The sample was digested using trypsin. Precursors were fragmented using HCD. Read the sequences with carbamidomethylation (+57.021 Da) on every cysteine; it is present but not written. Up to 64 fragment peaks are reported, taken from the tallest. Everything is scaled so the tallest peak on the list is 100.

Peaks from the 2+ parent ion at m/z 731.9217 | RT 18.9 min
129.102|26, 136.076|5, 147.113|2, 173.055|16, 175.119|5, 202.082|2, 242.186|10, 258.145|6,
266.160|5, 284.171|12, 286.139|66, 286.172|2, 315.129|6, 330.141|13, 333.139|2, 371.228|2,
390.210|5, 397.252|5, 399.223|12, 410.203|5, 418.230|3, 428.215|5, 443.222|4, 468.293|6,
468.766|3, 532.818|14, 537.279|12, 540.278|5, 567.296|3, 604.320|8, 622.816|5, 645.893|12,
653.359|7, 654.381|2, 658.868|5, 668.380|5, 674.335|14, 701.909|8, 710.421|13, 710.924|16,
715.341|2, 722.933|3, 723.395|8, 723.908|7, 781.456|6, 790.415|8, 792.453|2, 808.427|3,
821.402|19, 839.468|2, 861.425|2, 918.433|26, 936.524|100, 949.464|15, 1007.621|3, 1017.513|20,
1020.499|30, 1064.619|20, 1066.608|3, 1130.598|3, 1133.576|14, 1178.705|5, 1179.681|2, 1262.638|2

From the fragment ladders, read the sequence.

Precursor neutral mass is 1461.829 Da (m/z 731.9217, charge state 2+).

Reading from the C-terminal end, the y series starts at water plus a proton (19.018):
y1 147.113: +128.095 = K
y2 284.171: +137.058 = H
y3 397.252: +113.081 = L/I
y4 468.293: +71.041 = A
y ion 839.468: +371.175 = unidentified residues
y ion 936.524: +97.056 = P
y ion 1064.619: +128.095 = K
From the last y ion to the whole peptide (MH+): 398.22 = unidentified residues

b series | from N-terminus | start H+ (1.007):
b ion 173.055: +172.048 = perhaps D + G (order unknown)
b ion 286.139: +113.084 = L/I
b ion 399.223: +113.084 = L/I
b ion 1179.681: +780.458 = unidentified residues
Mass difference, last b ion to MH+ minus H2O: 265.14 = perhaps H + K (order unknown)

Combined: {172.048}LLKP{371.175}ALHK. These steps give only the mass of each gap. L is written for L/I.

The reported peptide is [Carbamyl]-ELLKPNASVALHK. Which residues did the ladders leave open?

172.048 Da is [Carbamyl]-E, whose residues add up to 172.048.
371.175 Da is NASV, whose residues add up to 371.180.
Total: 1461.830 Da calculated, 1461.829 Da from the precursor.

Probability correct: 99%
Explained peaks: 147.113 [y1]; 284.171 [y2]; 397.252 [y3]; 468.293 [y4]; 839.468 [y8]; 936.524 [y9]; 468.766 [y9^2+]; 1064.619 [y10]; 532.818 [y10^2+]; 645.893 [y12^2+]; 173.055 [b1]; 286.139 [b2]; 399.223 [b3]; 1179.681 [b11]; 658.868 [b12^2+]; 129.102 [y1-18]; 266.160 [y2-18]; 258.145 [a2]; 371.228 [a3]; 242.186 [LK internal]; 540.278 [PNASVA internal]